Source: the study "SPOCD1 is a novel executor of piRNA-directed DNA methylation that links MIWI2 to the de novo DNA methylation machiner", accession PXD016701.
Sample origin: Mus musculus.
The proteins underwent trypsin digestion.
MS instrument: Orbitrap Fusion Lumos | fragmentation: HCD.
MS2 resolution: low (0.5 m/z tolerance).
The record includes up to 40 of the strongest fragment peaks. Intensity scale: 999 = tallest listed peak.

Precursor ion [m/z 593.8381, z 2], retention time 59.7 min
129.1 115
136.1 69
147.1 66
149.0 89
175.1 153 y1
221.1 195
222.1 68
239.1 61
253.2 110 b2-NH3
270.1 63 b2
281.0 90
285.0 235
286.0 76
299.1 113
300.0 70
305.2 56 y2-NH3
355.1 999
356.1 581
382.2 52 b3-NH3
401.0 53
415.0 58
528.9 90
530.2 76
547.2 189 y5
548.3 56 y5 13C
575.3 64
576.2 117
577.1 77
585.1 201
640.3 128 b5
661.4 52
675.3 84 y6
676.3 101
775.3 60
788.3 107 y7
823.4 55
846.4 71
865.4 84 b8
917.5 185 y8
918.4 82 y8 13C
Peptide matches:
1) IREIQPGAFR, probability 0.99
Modifications: none
Intensity explained: 26%
Backbone bonds with an ion: 6 of 9
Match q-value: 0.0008
Protein: Peroxidasin homolog (Pxdn, Q3UQ28)
Location: 71-80
Residues whose order the peaks leave open: I1-R2, P6-A8